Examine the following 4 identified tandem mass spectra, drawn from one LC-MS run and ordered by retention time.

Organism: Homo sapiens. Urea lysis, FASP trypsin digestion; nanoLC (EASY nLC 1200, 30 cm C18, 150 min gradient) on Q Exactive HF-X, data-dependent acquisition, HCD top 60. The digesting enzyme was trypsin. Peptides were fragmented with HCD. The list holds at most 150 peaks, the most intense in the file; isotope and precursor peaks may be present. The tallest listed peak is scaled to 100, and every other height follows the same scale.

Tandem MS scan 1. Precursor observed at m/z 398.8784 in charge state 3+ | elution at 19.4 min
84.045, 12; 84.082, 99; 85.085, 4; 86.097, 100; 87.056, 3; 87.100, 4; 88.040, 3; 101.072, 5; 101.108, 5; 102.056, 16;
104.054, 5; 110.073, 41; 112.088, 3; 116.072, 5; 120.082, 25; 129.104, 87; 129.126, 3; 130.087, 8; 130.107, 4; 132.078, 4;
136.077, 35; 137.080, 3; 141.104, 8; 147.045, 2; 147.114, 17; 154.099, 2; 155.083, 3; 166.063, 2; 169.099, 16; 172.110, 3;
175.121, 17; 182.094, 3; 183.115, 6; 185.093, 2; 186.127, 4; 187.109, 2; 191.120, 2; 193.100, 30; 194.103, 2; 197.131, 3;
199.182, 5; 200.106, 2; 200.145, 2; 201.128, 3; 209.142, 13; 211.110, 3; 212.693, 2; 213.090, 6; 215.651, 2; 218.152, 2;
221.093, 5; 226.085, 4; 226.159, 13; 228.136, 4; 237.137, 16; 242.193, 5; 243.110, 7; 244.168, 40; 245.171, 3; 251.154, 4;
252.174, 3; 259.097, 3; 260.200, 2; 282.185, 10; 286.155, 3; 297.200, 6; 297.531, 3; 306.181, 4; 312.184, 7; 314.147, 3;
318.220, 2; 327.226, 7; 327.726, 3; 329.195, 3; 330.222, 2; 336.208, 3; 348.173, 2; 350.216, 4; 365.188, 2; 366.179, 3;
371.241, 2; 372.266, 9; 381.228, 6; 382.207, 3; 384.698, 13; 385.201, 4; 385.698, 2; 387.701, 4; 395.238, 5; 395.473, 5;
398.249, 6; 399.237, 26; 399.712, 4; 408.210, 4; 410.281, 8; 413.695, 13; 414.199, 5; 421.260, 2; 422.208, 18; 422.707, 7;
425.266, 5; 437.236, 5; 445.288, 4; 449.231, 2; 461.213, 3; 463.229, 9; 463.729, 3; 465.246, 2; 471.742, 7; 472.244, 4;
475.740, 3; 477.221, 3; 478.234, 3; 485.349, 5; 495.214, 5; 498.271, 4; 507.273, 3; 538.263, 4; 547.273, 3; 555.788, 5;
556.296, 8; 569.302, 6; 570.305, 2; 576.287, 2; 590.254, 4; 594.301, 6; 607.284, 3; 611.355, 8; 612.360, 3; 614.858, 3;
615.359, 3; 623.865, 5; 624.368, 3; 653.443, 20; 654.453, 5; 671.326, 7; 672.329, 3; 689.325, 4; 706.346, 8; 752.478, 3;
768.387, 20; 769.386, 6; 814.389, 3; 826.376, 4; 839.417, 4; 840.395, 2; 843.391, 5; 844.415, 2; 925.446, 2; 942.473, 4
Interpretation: LNQAPDMLHR 95%
Formula: C50H83N17O15S; Matched intensity: 24%; Bonds covered: 8 of 9; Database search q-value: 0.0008; Peptide ends: one end was not made by the enzyme
Fragment matches: 84.045 is Imm-Q-NH3, 86.097 is Imm-L/I, 87.056 is Imm-N, 87.100 is Imm-L/I+i, 88.040 is Imm-D, 101.072 is Imm-Q, 104.054 is Imm-M, 110.073 is Imm-H, 112.088 is Imm-R-NH3, 175.121 is y1, 200.145 is a2, 211.110 is b2-NH3, 228.136 is b2, 312.184 is y2, 314.147 is NQA internal, 384.698 is y6(2+), 385.201 is y6(2+)+i, 425.266 is y3, 475.740 is y8-NH3(2+), 556.296 is y4, 671.326 is y5, 672.329 is y5+i, 768.387 is y6, 769.386 is y6+i, 839.417 is y7

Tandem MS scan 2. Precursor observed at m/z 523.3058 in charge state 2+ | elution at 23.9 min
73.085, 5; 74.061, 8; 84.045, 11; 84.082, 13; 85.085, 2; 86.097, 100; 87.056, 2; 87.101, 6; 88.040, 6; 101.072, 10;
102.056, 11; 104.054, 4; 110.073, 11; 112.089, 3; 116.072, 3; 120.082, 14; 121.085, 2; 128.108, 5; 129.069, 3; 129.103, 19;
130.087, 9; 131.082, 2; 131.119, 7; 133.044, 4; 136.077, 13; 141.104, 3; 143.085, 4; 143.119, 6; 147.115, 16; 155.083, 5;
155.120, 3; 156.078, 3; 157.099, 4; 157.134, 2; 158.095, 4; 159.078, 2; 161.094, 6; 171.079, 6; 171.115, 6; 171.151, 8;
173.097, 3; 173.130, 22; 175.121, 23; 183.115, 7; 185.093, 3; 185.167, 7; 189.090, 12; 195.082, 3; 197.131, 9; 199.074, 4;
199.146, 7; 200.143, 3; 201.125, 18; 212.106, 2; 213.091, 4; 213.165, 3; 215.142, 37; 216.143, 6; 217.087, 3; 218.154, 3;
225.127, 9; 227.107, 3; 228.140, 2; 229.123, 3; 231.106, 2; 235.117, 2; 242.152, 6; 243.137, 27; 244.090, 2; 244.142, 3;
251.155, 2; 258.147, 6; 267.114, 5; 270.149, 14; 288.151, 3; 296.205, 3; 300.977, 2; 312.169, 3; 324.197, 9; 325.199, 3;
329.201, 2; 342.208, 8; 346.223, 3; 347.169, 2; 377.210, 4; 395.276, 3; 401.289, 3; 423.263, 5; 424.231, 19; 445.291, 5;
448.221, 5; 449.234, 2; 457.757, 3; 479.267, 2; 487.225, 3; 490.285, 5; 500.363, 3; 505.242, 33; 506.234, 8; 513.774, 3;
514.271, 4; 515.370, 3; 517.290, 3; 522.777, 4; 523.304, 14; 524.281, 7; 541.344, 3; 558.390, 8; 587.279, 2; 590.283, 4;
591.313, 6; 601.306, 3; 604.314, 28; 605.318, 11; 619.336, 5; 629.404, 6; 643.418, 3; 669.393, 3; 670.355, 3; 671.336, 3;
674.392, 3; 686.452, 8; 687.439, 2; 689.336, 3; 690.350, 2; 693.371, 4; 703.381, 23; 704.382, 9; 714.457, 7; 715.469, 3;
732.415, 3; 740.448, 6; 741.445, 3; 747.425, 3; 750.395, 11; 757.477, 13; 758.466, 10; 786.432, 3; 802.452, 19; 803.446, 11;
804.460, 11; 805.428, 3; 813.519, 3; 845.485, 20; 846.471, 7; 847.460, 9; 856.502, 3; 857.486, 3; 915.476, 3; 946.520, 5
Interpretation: VTSEEVIIR 90%
Formula: C45H80N12O16; Matched intensity: 28%; Bonds covered: 7 of 8; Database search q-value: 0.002; Peptide ends: one end was not made by the enzyme
Fragment matches: 74.061 is Imm-T, 84.045 is Imm-E-H2O, 86.097 is Imm-L/I, 87.101 is Imm-L/I+i, 102.056 is Imm-E, 112.089 is Imm-R-NH3, 158.095 is y1-NH3, 173.130 is a2, 175.121 is y1, 183.115 is b2-H2O, 201.125 is b2, 270.149 is b3-H2O, 288.151 is b3, 324.197 is EVI-H2O internal, 325.199 is EVI-H2O internal+i, 342.208 is EVI internal, 401.289 is y3, 500.363 is y4, 523.304 is p(2+), 629.404 is y5, 740.448 is y6-H2O, 741.445 is y6-H2O+i, 845.485 is y7, 946.520 is y8

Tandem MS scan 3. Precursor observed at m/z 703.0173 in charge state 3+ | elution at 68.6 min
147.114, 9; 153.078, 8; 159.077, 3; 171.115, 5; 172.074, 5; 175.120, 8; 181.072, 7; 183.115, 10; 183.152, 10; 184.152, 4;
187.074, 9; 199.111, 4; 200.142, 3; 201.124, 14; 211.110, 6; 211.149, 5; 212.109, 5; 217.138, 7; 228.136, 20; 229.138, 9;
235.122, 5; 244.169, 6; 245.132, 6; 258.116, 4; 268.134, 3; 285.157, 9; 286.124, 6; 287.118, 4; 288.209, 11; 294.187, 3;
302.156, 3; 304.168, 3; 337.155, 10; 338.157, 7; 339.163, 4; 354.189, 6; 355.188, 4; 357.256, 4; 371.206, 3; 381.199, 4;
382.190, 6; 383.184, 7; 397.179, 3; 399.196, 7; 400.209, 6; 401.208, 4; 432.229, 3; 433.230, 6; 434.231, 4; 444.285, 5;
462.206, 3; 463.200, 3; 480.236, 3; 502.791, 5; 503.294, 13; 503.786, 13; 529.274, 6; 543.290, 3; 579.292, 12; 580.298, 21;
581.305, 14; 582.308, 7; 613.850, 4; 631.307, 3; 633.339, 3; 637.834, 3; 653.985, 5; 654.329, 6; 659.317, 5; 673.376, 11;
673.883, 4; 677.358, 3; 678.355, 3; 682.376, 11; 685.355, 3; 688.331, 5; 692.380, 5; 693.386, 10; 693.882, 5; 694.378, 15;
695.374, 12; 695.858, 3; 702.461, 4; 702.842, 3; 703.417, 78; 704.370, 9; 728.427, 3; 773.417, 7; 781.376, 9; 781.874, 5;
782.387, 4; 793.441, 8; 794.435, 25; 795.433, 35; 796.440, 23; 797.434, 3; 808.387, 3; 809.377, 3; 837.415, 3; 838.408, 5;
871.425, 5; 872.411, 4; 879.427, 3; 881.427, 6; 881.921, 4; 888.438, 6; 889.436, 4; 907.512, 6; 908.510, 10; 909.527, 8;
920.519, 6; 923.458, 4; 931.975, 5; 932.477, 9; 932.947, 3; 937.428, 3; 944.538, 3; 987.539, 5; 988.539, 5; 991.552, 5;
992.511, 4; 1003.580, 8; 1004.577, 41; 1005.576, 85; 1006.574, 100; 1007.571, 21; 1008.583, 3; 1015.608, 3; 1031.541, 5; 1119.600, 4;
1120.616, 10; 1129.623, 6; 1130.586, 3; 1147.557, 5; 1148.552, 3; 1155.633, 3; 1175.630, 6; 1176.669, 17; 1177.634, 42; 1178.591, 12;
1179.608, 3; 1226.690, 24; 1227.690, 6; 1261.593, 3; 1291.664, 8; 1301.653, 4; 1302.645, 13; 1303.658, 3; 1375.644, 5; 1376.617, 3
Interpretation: FPTSISVNNC[Carbamidomethyl]VC[Carbamidomethyl]HFSPLK 90%
Formula: C93H143N25O27S2; Matched intensity: 10%; Bonds covered: 13 of 17; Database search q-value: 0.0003; Peptide ends: one end was not made by the enzyme
Fragment matches: 147.114 is y1, 217.138 is a2, 245.132 is b2, 357.256 is y3, 444.285 is y4, 631.307 is y10(2+), 633.339 is b6, 688.331 is y11(2+), 728.427 is y6, 781.376 is y13(2+), 781.874 is y13(2+)+i, 871.425 is y7-NH3, 872.411 is y15-H2O(2+), 881.427 is y15(2+), 881.921 is y15(2+)+i, 888.438 is y7, 889.436 is y7+i, 923.458 is y16-NH3(2+), 931.975 is y16(2+), 932.477 is y16(2+)+i, 987.539 is y8, 988.539 is y8+i, 1147.557 is y9, 1148.552 is y9+i, 1261.593 is y10, 1375.644 is y11

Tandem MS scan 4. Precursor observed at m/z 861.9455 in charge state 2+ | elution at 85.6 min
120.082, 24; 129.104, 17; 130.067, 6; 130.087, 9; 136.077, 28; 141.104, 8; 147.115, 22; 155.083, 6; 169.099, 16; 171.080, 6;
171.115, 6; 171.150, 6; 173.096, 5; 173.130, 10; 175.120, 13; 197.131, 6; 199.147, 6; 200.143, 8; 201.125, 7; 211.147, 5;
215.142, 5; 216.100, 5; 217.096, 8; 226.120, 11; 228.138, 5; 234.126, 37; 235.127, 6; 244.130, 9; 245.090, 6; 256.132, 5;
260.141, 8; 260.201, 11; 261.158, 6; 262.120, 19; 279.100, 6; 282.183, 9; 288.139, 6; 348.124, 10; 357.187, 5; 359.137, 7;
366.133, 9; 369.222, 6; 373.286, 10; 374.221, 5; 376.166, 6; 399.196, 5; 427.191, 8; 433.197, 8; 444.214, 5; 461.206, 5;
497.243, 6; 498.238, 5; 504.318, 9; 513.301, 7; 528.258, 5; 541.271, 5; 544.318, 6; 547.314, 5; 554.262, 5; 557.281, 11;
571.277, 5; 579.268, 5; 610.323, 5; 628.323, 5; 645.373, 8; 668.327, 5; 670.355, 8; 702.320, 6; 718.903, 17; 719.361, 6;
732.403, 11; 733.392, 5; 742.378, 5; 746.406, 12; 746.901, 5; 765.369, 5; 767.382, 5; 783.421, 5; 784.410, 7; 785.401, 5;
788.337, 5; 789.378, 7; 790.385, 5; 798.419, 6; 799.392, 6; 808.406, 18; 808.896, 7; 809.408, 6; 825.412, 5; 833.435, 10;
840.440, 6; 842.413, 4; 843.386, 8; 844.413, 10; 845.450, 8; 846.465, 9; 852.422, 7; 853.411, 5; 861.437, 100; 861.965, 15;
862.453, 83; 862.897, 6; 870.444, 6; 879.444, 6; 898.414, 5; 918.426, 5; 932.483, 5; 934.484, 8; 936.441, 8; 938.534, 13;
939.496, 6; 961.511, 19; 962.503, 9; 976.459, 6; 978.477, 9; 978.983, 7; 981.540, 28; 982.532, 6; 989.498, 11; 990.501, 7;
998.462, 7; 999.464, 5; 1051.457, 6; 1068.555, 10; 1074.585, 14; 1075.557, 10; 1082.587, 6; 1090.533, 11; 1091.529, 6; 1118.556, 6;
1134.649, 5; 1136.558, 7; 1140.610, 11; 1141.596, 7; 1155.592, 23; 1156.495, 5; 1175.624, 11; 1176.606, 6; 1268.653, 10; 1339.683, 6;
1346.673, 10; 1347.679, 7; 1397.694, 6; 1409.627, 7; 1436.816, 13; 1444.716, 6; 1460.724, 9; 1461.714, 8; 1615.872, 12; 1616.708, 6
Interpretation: SLLGDTSDTTSTGLAQR 85%; else anything else 15%
Formula: C69H119N21O30; Matched intensity: 9%; Bonds covered: 10 of 16; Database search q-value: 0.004; Peptide ends: one end was not made by the enzyme
Fragment matches: 173.130 is a2, 175.120 is y1, 201.125 is b2, 357.187 is y3-NH3, 374.221 is y3, 544.318 is y5, 645.373 is y6, 732.403 is y7, 789.378 is b8, 790.385 is b8+i, 833.435 is y8, 853.411 is p-NH3(2+), 934.484 is y9, 1118.556 is y11-H2O, 1136.558 is y11, 1409.627 is y14